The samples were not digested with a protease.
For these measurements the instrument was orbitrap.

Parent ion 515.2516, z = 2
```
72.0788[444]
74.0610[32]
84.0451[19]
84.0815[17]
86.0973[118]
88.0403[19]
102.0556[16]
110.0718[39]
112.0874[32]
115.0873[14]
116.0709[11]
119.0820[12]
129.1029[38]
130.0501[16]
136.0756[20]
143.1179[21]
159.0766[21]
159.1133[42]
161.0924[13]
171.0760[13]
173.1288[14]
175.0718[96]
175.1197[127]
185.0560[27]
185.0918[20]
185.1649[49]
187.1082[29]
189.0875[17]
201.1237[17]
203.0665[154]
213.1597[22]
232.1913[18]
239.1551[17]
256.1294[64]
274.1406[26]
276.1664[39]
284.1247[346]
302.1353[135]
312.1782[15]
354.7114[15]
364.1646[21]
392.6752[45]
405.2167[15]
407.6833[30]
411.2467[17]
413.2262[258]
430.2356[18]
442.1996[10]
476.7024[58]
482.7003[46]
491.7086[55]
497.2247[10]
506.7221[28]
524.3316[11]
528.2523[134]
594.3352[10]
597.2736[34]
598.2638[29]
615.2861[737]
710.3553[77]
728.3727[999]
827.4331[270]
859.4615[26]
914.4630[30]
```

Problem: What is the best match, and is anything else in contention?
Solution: DSVLSDHTR
Match probability: 99%

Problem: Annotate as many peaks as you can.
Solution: 72.0788 imm. V, 74.0610 imm. T, 86.0973 imm. L/I, 88.0403 a_1+, 110.0718 imm. H, 112.0874 imm. R-NH3, 159.1133 internal SV-CO, 173.1288 internal LS-CO, 175.0718 a_2+, 175.1197 y_1+, 185.0560 b_2-H2O+, 185.1649 internal VL-CO, 187.1082 internal SV, 201.1237 internal LS, 203.0665 b_2+, 213.1597 internal VL, 274.1406 a_3+, 276.1664 y_2+, 284.1247 b_3-H2O+, 302.1353 b_3+, 405.2167 y_7-H2O++, 413.2262 y_3+, 528.2523 y_4+, 597.2736 y_5-H2O+, 598.2638 y_5-NH3+, 615.2861 y_5+, 710.3553 y_6-H2O+, 728.3727 y_6+, 827.4331 y_7+, 914.4630 y_8+

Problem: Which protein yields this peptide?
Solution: WASH complex subunit 4 (WASHC4, Q2M389), residues 974 to 982.

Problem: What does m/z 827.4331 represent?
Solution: The peak at m/z 827.4331 is assigned to y_7+, which represents the last 7 residues (VLSDHTR), charge 1+.